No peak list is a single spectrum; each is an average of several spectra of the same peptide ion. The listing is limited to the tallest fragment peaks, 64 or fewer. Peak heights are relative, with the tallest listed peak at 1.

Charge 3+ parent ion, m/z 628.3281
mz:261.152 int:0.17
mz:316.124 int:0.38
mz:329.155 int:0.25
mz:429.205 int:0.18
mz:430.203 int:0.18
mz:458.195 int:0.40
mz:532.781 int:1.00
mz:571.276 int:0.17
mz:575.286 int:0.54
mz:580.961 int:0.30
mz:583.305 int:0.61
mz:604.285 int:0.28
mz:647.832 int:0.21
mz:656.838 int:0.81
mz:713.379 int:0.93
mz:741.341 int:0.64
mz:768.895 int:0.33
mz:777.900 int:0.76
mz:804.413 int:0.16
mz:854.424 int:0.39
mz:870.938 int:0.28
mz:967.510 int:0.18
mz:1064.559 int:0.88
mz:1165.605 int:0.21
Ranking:
  AAWEIFTPLLHDIDGGK (confidence 99%)
Modified residues: none; Molecular formula: C88H131N21O25; Order taken from the database: D12-D14, G15-K17
Explained peaks:
261.152,y3 +GGK
604.285,y6 +DID
741.341,y7 +H
854.424,y8 +L
967.510,y9 +L
1064.559,y10 +P
532.781,y10++
1165.605,y11 +T
583.305,y11++
656.838,y12++ +F
713.379,y13++ +I
777.900,y14++ +E
870.938,y15++ +W
580.961,y15+++
329.155,b3 +AAW
458.195,b4 +E
571.276,b5 +I
647.832,y12-H2O++
768.895,y14-H2O++
430.203,a4
316.124,internal WE
429.205,internal WEI

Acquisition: The analysed material came from Zea mays. Fragmentation technique: CID.